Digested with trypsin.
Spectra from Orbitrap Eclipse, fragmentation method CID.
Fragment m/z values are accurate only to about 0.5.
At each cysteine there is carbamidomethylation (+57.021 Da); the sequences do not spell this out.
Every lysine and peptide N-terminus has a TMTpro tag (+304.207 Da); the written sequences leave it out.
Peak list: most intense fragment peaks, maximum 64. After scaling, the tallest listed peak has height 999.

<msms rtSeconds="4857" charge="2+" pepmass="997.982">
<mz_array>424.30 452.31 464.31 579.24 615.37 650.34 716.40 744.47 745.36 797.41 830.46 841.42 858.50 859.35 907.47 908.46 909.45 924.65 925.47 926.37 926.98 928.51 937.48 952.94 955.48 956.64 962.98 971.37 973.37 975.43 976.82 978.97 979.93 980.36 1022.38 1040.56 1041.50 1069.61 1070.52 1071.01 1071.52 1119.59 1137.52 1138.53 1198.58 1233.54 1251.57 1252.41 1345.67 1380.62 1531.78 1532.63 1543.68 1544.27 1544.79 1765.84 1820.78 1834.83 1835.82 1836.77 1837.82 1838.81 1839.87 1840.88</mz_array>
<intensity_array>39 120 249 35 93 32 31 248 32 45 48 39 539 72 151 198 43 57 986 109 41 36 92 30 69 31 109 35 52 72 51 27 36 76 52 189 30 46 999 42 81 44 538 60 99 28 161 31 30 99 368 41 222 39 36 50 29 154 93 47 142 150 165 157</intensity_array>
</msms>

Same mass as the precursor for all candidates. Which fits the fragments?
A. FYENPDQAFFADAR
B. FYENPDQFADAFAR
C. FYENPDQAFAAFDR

Best fit: B

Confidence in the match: very high, 99%
Ion assignments: y4 (464.31); y5 (579.24); y6 (650.34); y7 (797.41); y8 (925.47); y9 (1040.56); y10 (1137.52); y11 (1251.57); y12 (1380.62); y13 (1543.68); b1 (452.31); b2 (615.37); b3 (744.47); b4 (858.50); b5 (955.48); b6 (1070.52); b7 (1198.58); b8 (1345.67); b10 (1531.78); b13 (1820.78); y8-H2O (907.47); y8-NH3 (908.46); y10-H2O (1119.59); y11-H2O (1233.54); b4-NH3 (841.42); b5-H2O (937.48); a1 (424.30); a3 (716.40); a4 (830.46); b3 iso1 (745.36); b4 iso1 (859.35); y8-NH3 iso1 (909.45); y8 iso1 (926.37); b5 iso1 (956.64); y9 iso1 (1041.50); y10 iso1 (1138.53); y11 iso1 (1252.41); b10 iso1 (1532.63)